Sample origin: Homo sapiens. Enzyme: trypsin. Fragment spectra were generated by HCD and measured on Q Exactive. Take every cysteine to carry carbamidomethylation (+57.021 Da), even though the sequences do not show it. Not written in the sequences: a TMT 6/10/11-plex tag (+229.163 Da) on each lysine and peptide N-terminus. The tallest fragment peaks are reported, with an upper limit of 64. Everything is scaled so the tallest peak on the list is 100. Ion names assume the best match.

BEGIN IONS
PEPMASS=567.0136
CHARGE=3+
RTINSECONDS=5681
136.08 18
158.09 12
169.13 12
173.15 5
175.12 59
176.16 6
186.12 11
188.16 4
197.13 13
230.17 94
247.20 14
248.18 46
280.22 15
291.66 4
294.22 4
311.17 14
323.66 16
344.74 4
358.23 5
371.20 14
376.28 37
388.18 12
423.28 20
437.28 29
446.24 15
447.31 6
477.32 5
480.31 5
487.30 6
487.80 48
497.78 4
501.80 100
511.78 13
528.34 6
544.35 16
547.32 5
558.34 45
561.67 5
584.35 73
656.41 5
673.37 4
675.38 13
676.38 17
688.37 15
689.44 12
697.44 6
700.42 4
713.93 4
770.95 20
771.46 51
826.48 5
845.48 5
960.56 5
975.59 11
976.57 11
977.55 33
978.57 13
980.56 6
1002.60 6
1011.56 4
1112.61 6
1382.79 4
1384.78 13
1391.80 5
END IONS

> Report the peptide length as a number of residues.
11 residues.

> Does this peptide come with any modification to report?
The answer is no.

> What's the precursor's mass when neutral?
The neutral mass is 1698.019 Da, from (m/z − 1.00728) × 3.

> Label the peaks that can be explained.
- 158.09: y1-17
- 175.12: y1
- 230.17: whole tag
- 294.22: b1^2
- 311.17: internal-PVN
- 344.74: b2^2
- 371.20: y3-17
- 437.28: b4^2
- 487.30: y4
- 501.80: b5^2
- 558.34: b6^2
- 584.35: y5
- 656.41: b8^2
- 697.44: y6
- 826.48: y7
- 1002.60: b5
- 1011.56: y9
- 1112.61: y10

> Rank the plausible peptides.
KTGQEIPVNVR [very high, 99%]

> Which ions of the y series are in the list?
y1, y4, y5, y6, y7, y9 and y10.

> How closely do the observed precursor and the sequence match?
A theoretical m/z of 567.0137 puts the error at -0.3 ppm.

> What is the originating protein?
Cytosolic non-specific dipeptidase (CNDP2, Q96KP4), residues 149 to 159.